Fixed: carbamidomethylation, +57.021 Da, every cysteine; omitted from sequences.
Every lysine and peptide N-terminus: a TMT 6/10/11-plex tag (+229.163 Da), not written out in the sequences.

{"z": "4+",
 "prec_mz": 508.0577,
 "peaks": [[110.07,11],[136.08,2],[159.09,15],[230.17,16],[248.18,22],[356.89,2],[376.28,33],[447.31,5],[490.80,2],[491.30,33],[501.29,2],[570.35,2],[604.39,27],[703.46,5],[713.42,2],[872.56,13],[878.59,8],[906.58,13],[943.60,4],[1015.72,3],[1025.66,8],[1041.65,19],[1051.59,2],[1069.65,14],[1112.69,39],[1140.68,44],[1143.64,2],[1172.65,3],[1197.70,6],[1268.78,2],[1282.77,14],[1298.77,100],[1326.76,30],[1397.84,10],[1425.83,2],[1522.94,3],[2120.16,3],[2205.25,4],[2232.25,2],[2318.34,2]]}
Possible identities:
1. KVM[Oxidation]HLQDVEVK (confidence 0.90)
Modifications: oxidation on M3
Formula: C82[13C]12H160N19[15N]3O24S
Explained intensity: 45%
Protein match: E3 ubiquitin-protein ligase TRIM4 (TRIM4, Q9C037)
Location: 173-183
Taxon: Homo sapiens
Neutral mass: 2028.202 Da
Annotated peaks: a7 at 1298.77, y1 at 376.28, b7 at 1326.76, y3 at 604.39, cleaved tag at 230.17, immonium H at 110.07, a8 at 1397.84, y4 at 703.46, b8 2+ at 713.42, b8 at 1425.83

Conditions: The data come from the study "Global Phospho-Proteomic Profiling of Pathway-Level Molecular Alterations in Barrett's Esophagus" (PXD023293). Origin (species): Homo sapiens. Experimental condition: material: esophageal biopsy; multiplexed: Barrett's esophagus, paired adjacent normal and non-Barrett's control biopsies. enzyme=trypsin. Data were collected on Q Exactive HF-X. Fragment m/z values are singly charged equivalents where a charge could be assigned, and as recorded otherwise.